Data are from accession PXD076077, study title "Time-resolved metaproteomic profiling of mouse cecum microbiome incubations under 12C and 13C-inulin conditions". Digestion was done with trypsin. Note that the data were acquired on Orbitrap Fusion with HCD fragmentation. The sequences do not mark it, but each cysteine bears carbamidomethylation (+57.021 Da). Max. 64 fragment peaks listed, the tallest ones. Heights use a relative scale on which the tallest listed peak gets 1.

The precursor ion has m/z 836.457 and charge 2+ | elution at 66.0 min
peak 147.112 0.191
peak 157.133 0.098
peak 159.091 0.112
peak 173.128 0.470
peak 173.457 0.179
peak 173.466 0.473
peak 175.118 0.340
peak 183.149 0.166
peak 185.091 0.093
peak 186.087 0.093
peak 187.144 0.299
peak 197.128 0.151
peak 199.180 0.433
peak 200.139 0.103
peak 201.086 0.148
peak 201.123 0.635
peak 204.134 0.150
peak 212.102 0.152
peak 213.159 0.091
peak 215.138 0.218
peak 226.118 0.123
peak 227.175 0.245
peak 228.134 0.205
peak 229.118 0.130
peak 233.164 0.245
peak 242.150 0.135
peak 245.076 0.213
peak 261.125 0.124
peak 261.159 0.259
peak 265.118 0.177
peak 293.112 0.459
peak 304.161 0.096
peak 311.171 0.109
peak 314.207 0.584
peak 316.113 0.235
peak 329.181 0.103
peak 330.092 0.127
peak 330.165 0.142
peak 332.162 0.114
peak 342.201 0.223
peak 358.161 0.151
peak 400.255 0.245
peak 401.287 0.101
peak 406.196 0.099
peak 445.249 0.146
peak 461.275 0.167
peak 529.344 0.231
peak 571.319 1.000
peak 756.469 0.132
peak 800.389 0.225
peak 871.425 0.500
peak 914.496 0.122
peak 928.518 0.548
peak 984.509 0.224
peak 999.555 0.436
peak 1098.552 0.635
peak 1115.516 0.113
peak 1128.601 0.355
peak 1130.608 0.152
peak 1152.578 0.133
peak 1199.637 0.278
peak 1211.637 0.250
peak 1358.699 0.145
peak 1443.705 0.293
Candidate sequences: {"TVLFINLANDPAVER": "near certain"}
Modified residues: none; Formula: C75H122N20O23; Theoretical neutral mass: 1670.8992 Da; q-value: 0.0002; Observed mass: 1670.899 Da; Residues the ladder does not order: T1-V2, N9-D10, P11-V13
Fragment annotation:
173.128	a2
175.118	y1
201.123	b2
304.161	y2
314.207	b3
461.275	b4
571.319	y5
800.389	y7
871.425	y8
984.509	y9
1098.552	y10
1211.637	y11
1358.699	y12